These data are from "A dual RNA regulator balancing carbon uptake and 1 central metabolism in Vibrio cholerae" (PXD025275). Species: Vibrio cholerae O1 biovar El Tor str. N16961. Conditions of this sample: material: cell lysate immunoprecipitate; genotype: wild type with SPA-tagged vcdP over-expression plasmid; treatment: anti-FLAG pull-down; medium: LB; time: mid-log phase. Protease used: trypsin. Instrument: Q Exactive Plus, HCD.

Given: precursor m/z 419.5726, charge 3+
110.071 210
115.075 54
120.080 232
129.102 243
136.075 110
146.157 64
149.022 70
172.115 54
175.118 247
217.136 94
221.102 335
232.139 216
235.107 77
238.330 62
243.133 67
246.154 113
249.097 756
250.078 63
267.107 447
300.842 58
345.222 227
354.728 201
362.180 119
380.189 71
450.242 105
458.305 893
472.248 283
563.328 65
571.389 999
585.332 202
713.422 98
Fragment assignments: [(175.118, "y1"), (246.154, "y2"), (472.248, "y4"), (585.332, "y5"), (713.422, "y6"), (563.328, "y10 2+"), (217.136, "a2")]
Best match: MLEAVKIPEAR
Assignment confidence: 0.99
Mods: none
Theoretical neutral mass: 1255.6958 Da
Precursor error: +0.1 ppm
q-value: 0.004
Stretches of unproven order: L2-V5, P8-E9